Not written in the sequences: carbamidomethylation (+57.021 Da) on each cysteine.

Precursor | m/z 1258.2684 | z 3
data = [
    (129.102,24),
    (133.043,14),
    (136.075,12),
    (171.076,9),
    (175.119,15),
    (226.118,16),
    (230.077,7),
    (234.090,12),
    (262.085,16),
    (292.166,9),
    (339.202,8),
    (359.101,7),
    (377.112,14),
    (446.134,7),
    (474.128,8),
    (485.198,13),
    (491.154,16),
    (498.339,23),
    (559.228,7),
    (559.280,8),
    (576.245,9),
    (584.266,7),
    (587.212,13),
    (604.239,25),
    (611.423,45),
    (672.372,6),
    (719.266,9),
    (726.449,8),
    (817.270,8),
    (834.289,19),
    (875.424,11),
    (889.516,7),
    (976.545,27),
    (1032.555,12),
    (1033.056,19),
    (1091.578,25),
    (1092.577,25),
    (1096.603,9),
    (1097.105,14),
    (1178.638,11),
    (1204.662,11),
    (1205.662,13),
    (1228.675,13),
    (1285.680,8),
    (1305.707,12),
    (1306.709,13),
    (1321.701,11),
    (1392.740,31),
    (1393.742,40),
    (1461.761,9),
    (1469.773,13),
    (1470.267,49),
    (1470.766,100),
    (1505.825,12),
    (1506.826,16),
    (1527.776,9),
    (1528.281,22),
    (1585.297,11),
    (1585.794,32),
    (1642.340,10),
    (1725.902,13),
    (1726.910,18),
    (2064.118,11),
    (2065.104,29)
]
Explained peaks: y1 +R at 175.12; y4 +PIL at 498.34; y5 +L at 611.42; y6 +D at 726.45; y7 +Y at 889.52; y8 +S at 976.55; y9 +N(+0.98) at 1091.58; y10 +L at 1204.66; y11 +T at 1305.71; y12 +S at 1392.74; y13 +I at 1505.83; y15 +GY at 1725.90; y18 +PQL at 2064.12; y18²⁺ at 1032.56; y19²⁺ +K at 1096.60; y26²⁺ at 1470.27; y27²⁺ +D at 1527.78; y28²⁺ +D at 1585.30; b2 +CT at 262.09; b3 +D at 377.11; b4 +N at 491.15; b5 +L at 604.24; b6 +D at 719.27; b7 +D at 834.29; b3-H2O at 359.10; b4-NH3 at 474.13; b5-NH3 at 587.21; b7-NH3 at 817.27; a1 at 133.04; a2 at 234.09; a5 at 576.25; internal PQ at 226.12; internal DN at 230.08; internal YK at 292.17; internal PQL at 339.20; internal PQLGYI at 672.37; immonium Y at 136.08; y18²⁺+i at 1033.06; y9+i at 1092.58; y19²⁺+i at 1097.11; y10+i at 1205.66; y11+i at 1306.71; y12+i at 1393.74; y26²⁺+i at 1470.77; y13+i at 1506.83; y27²⁺+i at 1528.28; y28²⁺+i at 1585.79; y15+i at 1726.91
Best match: CTDNLDDPSN(+0.98)ADVYKPQLGYISTLN(+0.98)SYDLPILR
Reliability: toss-up
Other possibilities: CTDNLDDPSNADVYKPQ(+0.98)LGYISTLN(+0.98)SYDLPILR - long shot
The peaks do not settle the modification site.
Precursor neutral mass: 3771.783 Da

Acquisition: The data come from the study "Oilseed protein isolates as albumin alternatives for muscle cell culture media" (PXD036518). The sample: organism: Brassica napus; material: rapeseed protein isolate; extract: alkaline extraction, acid precipitation, soluble at pH 7.2, ultrafiltration 3 kDa. The digestion used trypsin. MS instrument: Orbitrap Exploris 480 | fragmentation: HCD.